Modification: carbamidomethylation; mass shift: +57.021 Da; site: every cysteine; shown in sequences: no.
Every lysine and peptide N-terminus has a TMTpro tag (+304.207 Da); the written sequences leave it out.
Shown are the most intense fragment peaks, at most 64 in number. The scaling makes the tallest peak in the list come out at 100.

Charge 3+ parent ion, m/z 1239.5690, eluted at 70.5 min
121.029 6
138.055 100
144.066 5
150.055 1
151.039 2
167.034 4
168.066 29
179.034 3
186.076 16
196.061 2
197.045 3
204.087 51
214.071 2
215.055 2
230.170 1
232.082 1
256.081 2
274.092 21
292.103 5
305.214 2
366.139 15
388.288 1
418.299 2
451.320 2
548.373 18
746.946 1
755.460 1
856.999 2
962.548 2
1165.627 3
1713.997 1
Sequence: LN[+2204.7724]LTTDPK isolated at M+2 (prob. 90%)
PTMs: an N-glycan of composition HexNAc4Hex5NeuAc2 on N2; Chemical formula: C139[13C]14H254N18[15N]4O81; Calculated mass: 3713.6784 Da; Explained intensity: 89%; Protein: Golgi apparatus protein 1 (Glg1, Q61543); Taxon: Mus musculus; Neutral mass: 3715.685 Da (M+2 peak); Residues whose order the peaks leave open: N2-D6
Fragment matches:
121.029 6 ?
138.055 100 HexNAc fragment
144.066 5 HexNAc fragment
150.055 1 ?
151.039 2 ?
167.034 4 ?
168.066 29 HexNAc-2H2O
179.034 3 ?
186.076 16 HexNAc-H2O
196.061 2 ?
197.045 3 ?
204.087 51 HexNAc
214.071 2 ?
215.055 2 ?
230.170 1 ?
232.082 1 ?
256.081 2 ?
274.092 21 NeuAc-H2O
292.103 5 NeuAc
305.214 2 whole tag
366.139 15 HexHexNAc
388.288 1 ?
418.299 2 b(1)
451.320 2 y(1)
548.373 18 y(2)
746.946 1 ?
755.460 1 Y0++
856.999 2 Y1++
962.548 2 b(6)
1165.627 3 ?
1713.997 1 ?

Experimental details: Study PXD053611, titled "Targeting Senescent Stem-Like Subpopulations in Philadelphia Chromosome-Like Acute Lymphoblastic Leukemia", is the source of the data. Origin (species): Mus musculus. Cleavage enzyme: trypsin. Peptides were fragmented with HCD and the spectra were recorded on Q Exactive HF.